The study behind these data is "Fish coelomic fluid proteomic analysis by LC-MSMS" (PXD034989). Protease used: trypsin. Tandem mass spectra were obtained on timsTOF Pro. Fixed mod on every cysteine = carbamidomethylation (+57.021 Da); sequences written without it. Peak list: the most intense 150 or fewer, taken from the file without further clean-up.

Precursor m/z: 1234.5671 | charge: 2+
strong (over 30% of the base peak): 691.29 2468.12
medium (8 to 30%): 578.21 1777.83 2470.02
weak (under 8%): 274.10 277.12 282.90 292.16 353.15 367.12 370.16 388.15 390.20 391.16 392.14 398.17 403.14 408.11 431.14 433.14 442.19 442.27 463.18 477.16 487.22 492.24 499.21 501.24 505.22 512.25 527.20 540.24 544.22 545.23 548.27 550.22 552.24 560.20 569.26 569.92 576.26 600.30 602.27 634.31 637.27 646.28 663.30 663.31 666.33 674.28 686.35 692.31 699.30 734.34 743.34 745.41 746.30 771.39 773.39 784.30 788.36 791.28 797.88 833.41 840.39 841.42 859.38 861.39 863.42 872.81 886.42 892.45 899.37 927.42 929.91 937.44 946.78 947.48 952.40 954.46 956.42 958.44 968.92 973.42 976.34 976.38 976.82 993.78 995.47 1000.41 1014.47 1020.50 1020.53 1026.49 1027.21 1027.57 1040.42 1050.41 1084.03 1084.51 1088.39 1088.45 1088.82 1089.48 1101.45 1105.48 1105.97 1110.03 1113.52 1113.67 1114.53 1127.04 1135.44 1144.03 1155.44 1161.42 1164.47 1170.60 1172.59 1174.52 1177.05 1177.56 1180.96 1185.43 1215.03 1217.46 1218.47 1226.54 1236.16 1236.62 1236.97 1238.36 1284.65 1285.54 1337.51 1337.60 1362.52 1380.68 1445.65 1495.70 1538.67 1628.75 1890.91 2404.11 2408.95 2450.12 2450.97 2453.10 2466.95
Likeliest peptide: DGEEFIPANDPGLSVSPGSGTFM(+15.99)K 0.90
Monoisotopic mass: 2467.1213 Da
Cleavages seen: 11 of 23
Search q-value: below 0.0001
From protein: Neural cell adhesion molecule L1 (l1cama, A0A8K9X6J6)
Position in protein: 95-118
Order not fixed by the main ion series: G2-E4, P7-A8, P11-L13, P17-K24
Peak labels: 274.10 is a3+; 277.12 is y2-NH3+; 390.20 is internal EFI; 431.14 is b4+; 463.18 is internal GEEF; 552.24 is internal PANDPG; 560.20 is b5-H2O+; 578.21 is b5+; 663.30 is a6+; 691.29 is b6+; 840.39 is y8+; 859.38 is b8+; 863.42 is y9-CH4SO+; 927.42 is y9+; 937.44 is y19-NH3++; 973.42 is b9+; 1026.49 is y10+; 1088.45 is b10+; 1113.52 is y11+; 1177.05 is y23++; 1177.56 is y23++ isotope; 1337.60 is b13-H2O+; 1380.68 is y14+; 1495.70 is y15+; 1777.83 is y18+; 1890.91 is y19+; 2468.12 is p+